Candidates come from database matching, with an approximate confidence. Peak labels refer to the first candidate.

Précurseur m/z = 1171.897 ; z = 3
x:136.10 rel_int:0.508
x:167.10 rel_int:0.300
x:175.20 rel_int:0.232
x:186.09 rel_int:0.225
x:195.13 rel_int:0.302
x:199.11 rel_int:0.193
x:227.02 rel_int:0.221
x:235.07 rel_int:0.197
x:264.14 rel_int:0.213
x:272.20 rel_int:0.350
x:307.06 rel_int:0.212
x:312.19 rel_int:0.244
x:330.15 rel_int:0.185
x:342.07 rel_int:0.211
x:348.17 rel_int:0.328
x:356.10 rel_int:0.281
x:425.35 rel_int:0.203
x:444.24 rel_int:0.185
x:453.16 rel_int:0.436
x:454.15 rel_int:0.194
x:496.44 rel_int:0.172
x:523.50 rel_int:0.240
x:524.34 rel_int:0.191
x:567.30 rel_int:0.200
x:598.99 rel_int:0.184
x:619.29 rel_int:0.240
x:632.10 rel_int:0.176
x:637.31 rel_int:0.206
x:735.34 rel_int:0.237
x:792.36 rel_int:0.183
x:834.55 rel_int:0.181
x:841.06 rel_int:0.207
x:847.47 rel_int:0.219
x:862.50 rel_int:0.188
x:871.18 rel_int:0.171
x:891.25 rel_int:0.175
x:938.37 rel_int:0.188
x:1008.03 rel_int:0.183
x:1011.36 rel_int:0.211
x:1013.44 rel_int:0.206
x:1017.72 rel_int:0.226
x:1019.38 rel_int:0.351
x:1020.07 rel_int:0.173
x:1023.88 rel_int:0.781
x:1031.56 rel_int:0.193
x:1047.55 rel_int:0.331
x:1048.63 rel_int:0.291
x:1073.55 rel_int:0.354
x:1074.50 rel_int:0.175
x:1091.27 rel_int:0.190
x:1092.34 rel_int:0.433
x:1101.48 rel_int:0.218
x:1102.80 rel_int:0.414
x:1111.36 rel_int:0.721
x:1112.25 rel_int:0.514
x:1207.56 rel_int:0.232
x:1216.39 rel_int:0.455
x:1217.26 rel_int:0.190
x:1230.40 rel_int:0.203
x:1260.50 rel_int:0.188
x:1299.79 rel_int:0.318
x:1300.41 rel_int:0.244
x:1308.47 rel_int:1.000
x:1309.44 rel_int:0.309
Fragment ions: -
Best match: not identified
Observed mass: 3512.669 Da

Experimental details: The biological material was derived from Mus musculus. Instrument of acquisition: Orbitrap Fusion Lumos. Fragment masses are of low resolution, good to about 0.5 m/z.